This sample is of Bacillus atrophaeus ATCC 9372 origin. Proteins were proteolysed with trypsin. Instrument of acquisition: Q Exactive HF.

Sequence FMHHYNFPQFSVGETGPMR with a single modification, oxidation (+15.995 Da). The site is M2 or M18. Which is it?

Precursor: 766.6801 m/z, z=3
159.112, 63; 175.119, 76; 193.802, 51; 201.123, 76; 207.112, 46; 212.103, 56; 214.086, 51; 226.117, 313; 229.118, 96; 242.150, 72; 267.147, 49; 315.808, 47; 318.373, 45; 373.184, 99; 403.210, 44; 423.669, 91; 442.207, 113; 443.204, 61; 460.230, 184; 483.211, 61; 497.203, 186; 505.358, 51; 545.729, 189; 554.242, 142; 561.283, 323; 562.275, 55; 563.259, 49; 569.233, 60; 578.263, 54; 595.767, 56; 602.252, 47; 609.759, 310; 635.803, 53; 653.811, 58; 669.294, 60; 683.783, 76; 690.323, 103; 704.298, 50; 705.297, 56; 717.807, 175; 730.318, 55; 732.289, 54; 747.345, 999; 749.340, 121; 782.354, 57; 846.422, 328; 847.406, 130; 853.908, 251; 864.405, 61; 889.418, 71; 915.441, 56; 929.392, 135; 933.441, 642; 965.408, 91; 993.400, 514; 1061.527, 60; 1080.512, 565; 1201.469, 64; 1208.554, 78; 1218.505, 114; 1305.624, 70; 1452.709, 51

Modification site M2, peptide FM[+15.9949]HHYNFPQFSVGETGPMR. For y7 at 747.345, y9 at 933.441 and y10 at 1080.512, M2 gives a match and placement on M18 gives none.

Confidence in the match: firm, 99%
Assigned peaks: 175.119: y1 | 226.117: int PQ | 373.184: int FPQ | 403.210: y3 | 423.669: b6(2+) | 443.204: y4-NH3 | 460.230: y4 | 497.203: b7(2+) | 545.729: b8(2+) | 561.283: y5 | 569.233: b4 | 609.759: b9(2+) | 690.323: y6 | 704.298: a5 | 717.807: b11-H2O(2+) | 730.318: y7-NH3 | 732.289: b5 | 747.345: y7 | 846.422: y8 | 915.441: y9-H2O | 933.441: y9 | 965.408: a7 | 993.400: b7 | 1080.512: y10 | 1201.469: b9-NH3 | 1208.554: y11 | 1218.505: b9 | 1305.624: y12 | 1452.709: y13